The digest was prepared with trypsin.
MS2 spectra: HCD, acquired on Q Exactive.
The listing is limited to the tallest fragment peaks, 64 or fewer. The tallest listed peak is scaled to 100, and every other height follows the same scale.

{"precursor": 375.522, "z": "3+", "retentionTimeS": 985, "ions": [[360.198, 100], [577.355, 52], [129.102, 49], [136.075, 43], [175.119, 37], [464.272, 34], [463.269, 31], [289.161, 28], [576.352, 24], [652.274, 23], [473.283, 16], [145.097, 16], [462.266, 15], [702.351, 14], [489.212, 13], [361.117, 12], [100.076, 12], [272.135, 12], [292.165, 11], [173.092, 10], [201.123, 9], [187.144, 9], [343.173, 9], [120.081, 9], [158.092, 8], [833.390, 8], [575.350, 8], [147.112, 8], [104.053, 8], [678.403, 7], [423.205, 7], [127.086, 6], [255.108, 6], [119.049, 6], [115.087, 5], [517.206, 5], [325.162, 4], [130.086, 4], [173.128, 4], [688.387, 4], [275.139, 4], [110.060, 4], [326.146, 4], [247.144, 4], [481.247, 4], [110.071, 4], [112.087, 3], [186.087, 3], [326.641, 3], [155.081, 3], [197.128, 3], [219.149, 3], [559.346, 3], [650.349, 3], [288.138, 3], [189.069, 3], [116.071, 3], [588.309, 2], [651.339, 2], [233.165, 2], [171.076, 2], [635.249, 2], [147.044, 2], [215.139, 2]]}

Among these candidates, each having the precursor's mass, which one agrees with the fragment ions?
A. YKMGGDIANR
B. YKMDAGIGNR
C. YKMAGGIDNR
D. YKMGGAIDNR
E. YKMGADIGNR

Answer: A (YKMGGDIANR).

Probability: 0.99
Explained peaks: 175.119 = y1, 289.161 = y2, 360.198 = y3, 473.283 = y4, 588.309 = y5, 702.351 = y7, 833.390 = y8, 481.247 = y9++, 292.165 = b2, 423.205 = b3, 652.274 = b6, 326.641 = b6++, 158.092 = y1-NH3, 272.135 = y2-NH3, 343.173 = y3-NH3, 275.139 = b2-NH3, 635.249 = b6-NH3, 186.087 = int(AN), 189.069 = int(MG), 361.117 = int(MGGD), 104.053 = M immonium, 112.087 = R-NH3 immonium, 136.075 = Y immonium